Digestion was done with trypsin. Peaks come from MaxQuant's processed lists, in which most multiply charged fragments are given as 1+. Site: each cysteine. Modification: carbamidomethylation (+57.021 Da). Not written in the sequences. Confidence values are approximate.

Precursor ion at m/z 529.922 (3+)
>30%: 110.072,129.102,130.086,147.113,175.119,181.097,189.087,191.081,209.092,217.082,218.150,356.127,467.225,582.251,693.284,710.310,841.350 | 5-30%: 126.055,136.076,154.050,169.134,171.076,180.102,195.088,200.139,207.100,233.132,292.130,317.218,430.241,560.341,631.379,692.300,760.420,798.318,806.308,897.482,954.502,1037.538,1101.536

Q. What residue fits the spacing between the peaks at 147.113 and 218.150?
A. Between the peaks lies a gap of 71.037, matching alanine (A), for which the residue mass is 71.037.

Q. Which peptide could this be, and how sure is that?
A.
1) EPM(ox)IM(ox)GHEASGVVAK, very strong, 99%

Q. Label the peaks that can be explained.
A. 110.07 (H immonium), 129.10 (y1-H2O), 130.09 (y1-NH3), 147.11 (y1), 200.14 (y2-H2O), 209.09 (b2-H2O), 218.15 (y2), 317.22 (y3), 356.13 (b3-H2O), 560.34 (y6), 631.38 (y7), 760.42 (y8), 897.48 (y9), 954.50 (y10), 1037.54 (y11-CH4SO), 1101.54 (y11)

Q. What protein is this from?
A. Sorbitol dehydrogenase (LOC118274164, A0A9R0EPK3, Spodoptera frugiperda), residues 60 to 74; it is shared, with other genes numbering 2.